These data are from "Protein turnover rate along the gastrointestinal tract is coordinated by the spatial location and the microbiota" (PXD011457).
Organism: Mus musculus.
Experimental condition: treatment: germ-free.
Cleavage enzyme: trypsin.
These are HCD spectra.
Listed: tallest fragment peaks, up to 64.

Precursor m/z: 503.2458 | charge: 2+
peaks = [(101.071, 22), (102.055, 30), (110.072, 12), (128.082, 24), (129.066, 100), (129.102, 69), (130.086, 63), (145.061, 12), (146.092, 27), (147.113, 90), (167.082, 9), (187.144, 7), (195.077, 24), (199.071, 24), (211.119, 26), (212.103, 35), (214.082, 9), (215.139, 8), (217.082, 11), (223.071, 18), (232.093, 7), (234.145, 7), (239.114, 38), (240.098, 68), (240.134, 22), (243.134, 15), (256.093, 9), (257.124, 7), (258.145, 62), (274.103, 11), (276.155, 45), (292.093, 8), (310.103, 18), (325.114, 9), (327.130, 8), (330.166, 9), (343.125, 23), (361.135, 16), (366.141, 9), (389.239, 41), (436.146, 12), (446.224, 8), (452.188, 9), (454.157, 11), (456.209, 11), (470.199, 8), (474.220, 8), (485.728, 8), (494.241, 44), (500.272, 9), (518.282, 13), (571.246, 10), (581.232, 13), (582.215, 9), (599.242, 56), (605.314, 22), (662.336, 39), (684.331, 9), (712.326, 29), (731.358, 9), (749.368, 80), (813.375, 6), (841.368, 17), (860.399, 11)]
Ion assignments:
147.113  y1+
276.155  y2+
389.239  y3+
518.282  y4+
605.314  y5+
662.336  y6+
749.368  y7+
257.124  b2+
129.102  y1-H2O+
130.086  y1-NH3+
258.145  y2-H2O+
500.272  y4-H2O+
731.358  y7-H2O+
860.399  y8-NH3+
239.114  b2-H2O+
240.098  b2-NH3+
327.130  b3-NH3+
470.199  b5-H2O+
599.242  b6-H2O+
712.326  b7-H2O+
841.368  b8-H2O+
101.071  a1+
494.241  p-H2O++
145.061  int SG
199.071  int SE-H2O
214.082  int SGS-H2O
215.139  int EL-CO
217.082  int SE
232.093  int SGS
243.134  int EL
256.093  int GSE-H2O
274.103  int GSE
330.166  int SEL
361.135  int SGSE
102.055  imm. E
Leading candidate: QQSGSELEK
How sure: near certain
Other candidates: none
Elemental formula: C40H68N12O18; Precursor error: -0.4 ppm; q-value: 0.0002; From protein: Epidermal growth factor receptor kinase substrate 8-like protein 2 (Eps8l2, Q99K30); Location: 694-702; Residues whose order the peaks leave open: none